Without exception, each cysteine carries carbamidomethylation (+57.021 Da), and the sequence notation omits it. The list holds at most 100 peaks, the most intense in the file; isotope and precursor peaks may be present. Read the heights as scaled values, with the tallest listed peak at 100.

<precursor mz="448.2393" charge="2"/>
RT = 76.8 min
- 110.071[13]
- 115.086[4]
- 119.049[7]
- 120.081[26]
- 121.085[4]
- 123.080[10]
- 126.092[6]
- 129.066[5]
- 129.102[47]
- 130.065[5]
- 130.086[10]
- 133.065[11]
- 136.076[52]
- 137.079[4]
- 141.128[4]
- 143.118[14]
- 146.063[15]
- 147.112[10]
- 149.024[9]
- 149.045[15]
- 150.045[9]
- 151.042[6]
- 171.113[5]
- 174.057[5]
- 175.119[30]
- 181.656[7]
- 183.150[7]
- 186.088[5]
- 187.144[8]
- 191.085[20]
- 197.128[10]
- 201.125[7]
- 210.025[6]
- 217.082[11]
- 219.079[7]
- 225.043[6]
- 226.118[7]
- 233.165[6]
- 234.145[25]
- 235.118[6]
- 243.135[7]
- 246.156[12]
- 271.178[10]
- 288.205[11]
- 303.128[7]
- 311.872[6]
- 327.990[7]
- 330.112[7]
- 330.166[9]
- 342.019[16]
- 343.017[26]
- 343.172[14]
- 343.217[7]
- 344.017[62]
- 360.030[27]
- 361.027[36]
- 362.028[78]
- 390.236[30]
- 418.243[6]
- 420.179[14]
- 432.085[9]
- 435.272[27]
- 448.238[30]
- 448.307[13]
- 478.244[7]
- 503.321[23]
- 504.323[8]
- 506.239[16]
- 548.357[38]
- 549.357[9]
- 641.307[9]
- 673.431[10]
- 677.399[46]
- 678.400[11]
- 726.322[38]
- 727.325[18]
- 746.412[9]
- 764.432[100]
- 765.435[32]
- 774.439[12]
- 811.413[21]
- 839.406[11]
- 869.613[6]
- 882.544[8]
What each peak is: 175.119 y1 +R, 288.205 y2 +L, 435.272 y3 +F, 548.357 y4 +L, 677.399 y5 +E, 764.432 y6 +S, 219.079 b2 +MS, 271.178 y2-NH3, 418.243 y3-NH3, 330.112 b3-H2O, 191.085 a2, 448.238 precursor 2+, 330.166 int SEL, 120.081 imm. F, 121.085 imm. F 13C, 549.357 y4 13C, 678.400 y5 13C, 765.435 y6 13C
First choice: MSELFLR
Confidence: confident, 99%
Formula: C40H66N10O11S; Measured neutral mass: 894.464 Da
Another precursor seems to contribute: ARDYYGLLGVSK, charge 3, m/z 447.91; its peaks: 147.112 y1, 234.145 y2, 343.172 b3, 390.236 y4, 503.321 y5, 506.239 b4, 726.322 b6, 839.406 b7

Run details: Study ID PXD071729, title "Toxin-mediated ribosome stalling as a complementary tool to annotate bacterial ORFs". Organism of origin: Mycobacterium tuberculosis H37Rv. Protease used: trypsin. Mass spectrometer used: Orbitrap Eclipse.